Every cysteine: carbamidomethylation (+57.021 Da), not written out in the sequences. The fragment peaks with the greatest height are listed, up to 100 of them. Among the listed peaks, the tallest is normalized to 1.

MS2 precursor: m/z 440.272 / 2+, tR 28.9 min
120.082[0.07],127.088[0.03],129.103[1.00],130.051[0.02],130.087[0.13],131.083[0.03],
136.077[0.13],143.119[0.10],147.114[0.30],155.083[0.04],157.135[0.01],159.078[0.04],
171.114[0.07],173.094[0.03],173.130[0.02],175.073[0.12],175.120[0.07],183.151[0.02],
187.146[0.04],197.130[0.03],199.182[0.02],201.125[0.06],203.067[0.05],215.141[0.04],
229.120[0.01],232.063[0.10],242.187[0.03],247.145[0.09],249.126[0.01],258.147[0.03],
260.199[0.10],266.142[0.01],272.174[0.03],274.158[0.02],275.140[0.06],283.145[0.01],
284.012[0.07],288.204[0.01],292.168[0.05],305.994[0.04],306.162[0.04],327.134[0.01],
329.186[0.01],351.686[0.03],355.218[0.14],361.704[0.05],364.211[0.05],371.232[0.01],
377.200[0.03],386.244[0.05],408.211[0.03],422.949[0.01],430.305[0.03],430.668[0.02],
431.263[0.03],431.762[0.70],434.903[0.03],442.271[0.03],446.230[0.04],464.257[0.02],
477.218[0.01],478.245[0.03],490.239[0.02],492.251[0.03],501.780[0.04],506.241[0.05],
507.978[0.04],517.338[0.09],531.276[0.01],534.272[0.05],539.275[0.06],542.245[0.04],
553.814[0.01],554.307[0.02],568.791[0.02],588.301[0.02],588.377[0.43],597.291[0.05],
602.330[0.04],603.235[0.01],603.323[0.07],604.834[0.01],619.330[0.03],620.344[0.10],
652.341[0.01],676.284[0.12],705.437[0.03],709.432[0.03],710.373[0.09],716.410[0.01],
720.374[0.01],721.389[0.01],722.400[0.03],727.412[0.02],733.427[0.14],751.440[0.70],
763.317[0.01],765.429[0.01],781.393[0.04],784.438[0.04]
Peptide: KYASGLLK
Reliability: 99%
Modified residues: none; Share of listed intensity explained: 63%; Cleavages seen: 6 of 7; Precursor neutral mass: 878.529 Da; Order not fixed by the main ion series: G5-L6
Annotated peaks: y1-H2O+ = 129.103; y1-NH3+ = 130.087; internal AS-CO = 131.083; Imm-Y = 136.077; internal GL-CO = 143.119; y1+ = 147.114; internal AS = 159.078; internal GL = 171.114; y2-H2O+ = 242.187; internal SGL = 258.147; y2+ = 260.199; b2-H2O+ = 274.158; b2-NH3+ = 275.140; b2+ = 292.168; internal ASGL = 329.186; internal SGLL = 371.232; y4+ = 430.305; parent-H2O++ = 431.263; parent-NH3++ = 431.762; y5+ = 517.338; y6+ = 588.377; b6-H2O+ = 602.330; b6-NH3+ = 603.323; b6+ = 620.344; a7+ = 705.437; b7-NH3+ = 716.410; b7+ = 733.427; y7+ = 751.440

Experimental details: The material is from Homo sapiens. The peptides come from proteins digested with trypsin. Frag. method: HCD.